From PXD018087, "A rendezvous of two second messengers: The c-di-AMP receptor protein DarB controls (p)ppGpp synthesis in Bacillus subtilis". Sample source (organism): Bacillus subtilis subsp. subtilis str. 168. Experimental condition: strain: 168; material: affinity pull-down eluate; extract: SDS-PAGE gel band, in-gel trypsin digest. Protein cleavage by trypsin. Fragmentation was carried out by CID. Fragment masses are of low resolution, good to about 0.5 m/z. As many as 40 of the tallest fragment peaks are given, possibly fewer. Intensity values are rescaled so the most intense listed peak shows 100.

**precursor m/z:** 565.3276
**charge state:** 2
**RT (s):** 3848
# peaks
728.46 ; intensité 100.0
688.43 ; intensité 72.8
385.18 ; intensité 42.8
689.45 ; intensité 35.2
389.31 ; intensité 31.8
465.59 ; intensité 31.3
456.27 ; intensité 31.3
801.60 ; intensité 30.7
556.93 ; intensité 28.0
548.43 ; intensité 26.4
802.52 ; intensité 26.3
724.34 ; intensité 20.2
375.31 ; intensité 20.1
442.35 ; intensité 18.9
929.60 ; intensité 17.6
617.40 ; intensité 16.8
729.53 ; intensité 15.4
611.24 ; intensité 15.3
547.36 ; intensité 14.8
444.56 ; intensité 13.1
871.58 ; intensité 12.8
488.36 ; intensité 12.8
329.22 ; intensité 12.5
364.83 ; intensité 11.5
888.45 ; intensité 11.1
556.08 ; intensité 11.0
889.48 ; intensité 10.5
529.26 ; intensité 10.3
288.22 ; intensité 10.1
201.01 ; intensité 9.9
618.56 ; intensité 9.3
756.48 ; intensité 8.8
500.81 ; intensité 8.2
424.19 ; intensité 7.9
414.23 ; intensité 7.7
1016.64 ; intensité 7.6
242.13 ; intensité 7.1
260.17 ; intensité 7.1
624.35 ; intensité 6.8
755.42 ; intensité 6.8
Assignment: ISQIAEIDLK
Confidence: 99%
Calculated monoisotopic mass: 1128.6390 Da
Species: Bacillus subtilis
Peak assignments: 242.13 is y2-H2O+; 260.17 is y2+; 329.22 is b3+; 375.31 is y3+; 414.23 is a4+; 424.19 is b4-H2O+; 442.35 is b4+; 456.27 is y8-H2O++; 465.59 is y8++; 488.36 is y4+; 617.40 is y5+; 624.35 is b6-H2O+; 688.43 is y6+; 689.45 is y6+ M+1; 755.42 is b7+; 801.60 is y7+; 929.60 is y8+; 1016.64 is y9+